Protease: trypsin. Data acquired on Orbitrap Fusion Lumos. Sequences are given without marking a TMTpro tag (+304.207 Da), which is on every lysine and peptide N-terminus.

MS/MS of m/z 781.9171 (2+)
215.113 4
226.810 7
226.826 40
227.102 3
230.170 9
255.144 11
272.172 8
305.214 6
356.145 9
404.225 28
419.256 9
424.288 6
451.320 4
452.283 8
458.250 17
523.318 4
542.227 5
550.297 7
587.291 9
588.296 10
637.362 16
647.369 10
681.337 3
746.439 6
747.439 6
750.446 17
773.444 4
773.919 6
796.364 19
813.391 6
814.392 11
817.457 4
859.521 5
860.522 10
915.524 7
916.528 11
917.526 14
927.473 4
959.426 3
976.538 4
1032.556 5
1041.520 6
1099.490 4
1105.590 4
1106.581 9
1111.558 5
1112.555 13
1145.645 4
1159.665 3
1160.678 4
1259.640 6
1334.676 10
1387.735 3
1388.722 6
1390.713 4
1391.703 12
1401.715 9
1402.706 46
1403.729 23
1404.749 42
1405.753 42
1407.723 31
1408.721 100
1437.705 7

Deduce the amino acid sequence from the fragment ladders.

Precursor record: m/z 781.9171 | charge 2+ | neutral mass 1561.820 Da.

y-ion ladder, read starting at the C-terminus, from H2O plus a proton (19.018):
y2 272.172: +253.154 = a gap that fits P + R (order open)
y3 458.250: +186.078 = W
y4 587.291: +129.041 = E
y6 813.391: +226.100 = a gap that fits E + P (order open)
y? 1111.558: +298.167 = a gap, left open
Subtracting the last y ion from MH+: 451.27 = F with the terminal +304.21

b ladder, read from the N-terminal end, beginning with a proton (1.007):
b1 452.283: +451.276 = F with the terminal +304.21
b2 523.318: +71.035 = A
b3 637.362: +114.044 = N
b4 750.446: +113.084 = L/I
b6 976.538: +226.092 = a gap that fits E + P (order open)
b7 1105.590: +129.052 = E
b9 1388.722: +283.132 = a gap that fits P + W (order open)
Delta (MH+ - H2O - last b): 156.09 = R

From b 1388.722, y 272.172 and the neutral mass: 97.06 = P

The steps fix FANL(226.092 Da)EWPR, where a mass stands for residues that they leave open. Leu and Ile weigh the same, so both are written L.

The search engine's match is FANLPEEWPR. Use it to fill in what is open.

226.092 = PE (calculated 226.095)
Total: 1561.821 Da calculated, 1561.820 Da from the precursor.

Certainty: firm
Fragment ions: {"y2-NH3": 255.144, "y2": 272.172, "whole tag": 305.214, "a1": 424.288, "b1": 452.283, "y3": 458.250, "b2": 523.318, "y4": 587.291, "b3": 637.362, "b4": 750.446, "y6-NH3": 796.364, "y6": 813.391, "b6": 976.538, "b7": 1105.590, "y9": 1111.558, "b9": 1388.722}